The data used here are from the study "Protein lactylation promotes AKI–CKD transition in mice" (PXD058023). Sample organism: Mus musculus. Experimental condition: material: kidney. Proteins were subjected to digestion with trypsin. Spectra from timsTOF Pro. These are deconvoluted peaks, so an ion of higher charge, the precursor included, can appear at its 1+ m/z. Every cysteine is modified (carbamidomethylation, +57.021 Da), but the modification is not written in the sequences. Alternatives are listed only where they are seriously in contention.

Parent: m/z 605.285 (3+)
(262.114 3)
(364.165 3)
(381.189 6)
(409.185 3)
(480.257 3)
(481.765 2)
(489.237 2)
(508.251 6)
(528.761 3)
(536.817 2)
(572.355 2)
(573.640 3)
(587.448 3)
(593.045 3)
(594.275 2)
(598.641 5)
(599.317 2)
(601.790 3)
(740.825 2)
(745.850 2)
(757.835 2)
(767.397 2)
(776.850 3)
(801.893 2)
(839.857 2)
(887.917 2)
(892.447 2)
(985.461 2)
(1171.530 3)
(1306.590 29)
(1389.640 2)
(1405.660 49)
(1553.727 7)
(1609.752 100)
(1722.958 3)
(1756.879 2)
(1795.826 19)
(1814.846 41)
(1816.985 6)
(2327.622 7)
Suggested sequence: GFGFVSYEK[hydroxyisobutyryl]HEDANK
Estimated probability: 35%
Fragment assignments:
(262.114 3) (b3)
(364.165 3) (unassigned)
(381.189 6) (a4)
(409.185 3) (b4)
(480.257 3) (a5)
(481.765 2) (unassigned)
(489.237 2) (unassigned)
(508.251 6) (b5)
(528.761 3) (y8^2)
(536.817 2) (unassigned)
(572.355 2) (unassigned)
(573.640 3) (unassigned)
(587.448 3) (unassigned)
(593.045 3) (unassigned)
(594.275 2) (int SYEK[hydroxyisobutyryl])
(598.641 5) (unassigned)
(599.317 2) (unassigned)
(601.790 3) (unassigned)
(740.825 2) (unassigned)
(745.850 2) (unassigned)
(757.835 2) (unassigned)
(767.397 2) (unassigned)
(776.850 3) (unassigned)
(801.893 2) (unassigned)
(839.857 2) (unassigned)
(887.917 2) (unassigned)
(892.447 2) (unassigned)
(985.461 2) (unassigned)
(1171.530 3) (unassigned)
(1306.590 29) (y10)
(1389.640 2) (unassigned)
(1405.660 49) (y11)
(1553.727 7) (unassigned)
(1609.752 100) (y13)
(1722.958 3) (unassigned)
(1756.879 2) (unassigned)
(1795.826 19) (unassigned)
(1814.846 41) (unassigned)
(1816.985 6) (unassigned)
(2327.622 7) (unassigned)